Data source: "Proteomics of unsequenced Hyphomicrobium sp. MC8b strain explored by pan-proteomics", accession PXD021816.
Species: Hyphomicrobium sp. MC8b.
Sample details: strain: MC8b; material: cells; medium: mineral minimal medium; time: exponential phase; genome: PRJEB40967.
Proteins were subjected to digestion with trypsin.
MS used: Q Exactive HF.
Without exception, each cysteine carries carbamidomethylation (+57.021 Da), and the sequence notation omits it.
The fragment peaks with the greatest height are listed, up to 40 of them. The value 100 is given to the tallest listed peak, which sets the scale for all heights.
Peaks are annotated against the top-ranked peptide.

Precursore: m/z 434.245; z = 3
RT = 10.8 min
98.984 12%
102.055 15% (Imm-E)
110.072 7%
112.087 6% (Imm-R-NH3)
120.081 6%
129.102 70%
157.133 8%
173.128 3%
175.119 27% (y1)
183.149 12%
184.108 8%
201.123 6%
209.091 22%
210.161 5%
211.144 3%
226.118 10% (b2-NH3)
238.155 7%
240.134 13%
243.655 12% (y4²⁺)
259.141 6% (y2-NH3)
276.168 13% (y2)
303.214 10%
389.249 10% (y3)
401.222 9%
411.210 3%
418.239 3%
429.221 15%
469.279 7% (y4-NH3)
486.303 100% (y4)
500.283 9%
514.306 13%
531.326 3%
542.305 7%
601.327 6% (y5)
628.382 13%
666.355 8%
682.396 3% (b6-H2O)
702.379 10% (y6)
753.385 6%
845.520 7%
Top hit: NKVEKTDPLTR
Confidence: 98%
Mods: none; Elemental formula: C55H97N17O19; Order not shown by the fragments: N1-K5